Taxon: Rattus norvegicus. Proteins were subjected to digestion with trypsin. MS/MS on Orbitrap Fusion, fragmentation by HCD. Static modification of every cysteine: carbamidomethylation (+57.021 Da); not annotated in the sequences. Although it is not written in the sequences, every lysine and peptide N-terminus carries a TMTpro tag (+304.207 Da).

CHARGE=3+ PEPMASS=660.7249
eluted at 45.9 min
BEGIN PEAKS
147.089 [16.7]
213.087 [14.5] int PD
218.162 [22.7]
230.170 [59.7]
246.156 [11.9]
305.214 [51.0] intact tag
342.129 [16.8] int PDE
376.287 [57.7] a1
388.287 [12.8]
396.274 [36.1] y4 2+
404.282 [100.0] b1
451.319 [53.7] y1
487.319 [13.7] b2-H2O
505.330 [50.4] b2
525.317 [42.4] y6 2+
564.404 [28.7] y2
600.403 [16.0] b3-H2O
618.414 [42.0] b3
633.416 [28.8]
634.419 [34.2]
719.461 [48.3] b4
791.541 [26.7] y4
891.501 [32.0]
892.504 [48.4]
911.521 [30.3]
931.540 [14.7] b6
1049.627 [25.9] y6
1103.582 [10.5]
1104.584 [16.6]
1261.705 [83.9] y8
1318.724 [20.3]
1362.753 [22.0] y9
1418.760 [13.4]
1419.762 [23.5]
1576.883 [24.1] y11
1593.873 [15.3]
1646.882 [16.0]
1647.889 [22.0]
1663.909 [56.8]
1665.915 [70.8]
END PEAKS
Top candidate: VTLTPDEEARLK
Reliability: almost certain, 99%
Modifications: only the fixed ones; Chemical formula: C75[13C]14H152N18[15N]4O27; Precursor mass error: -1.0 ppm; Share of listed intensity explained: 58%; Backbone bonds with an ion: 8 of 11; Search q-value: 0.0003; Precursor neutral mass: 1979.153 Da; Stretches of unproven order: P5-D6, A9-R10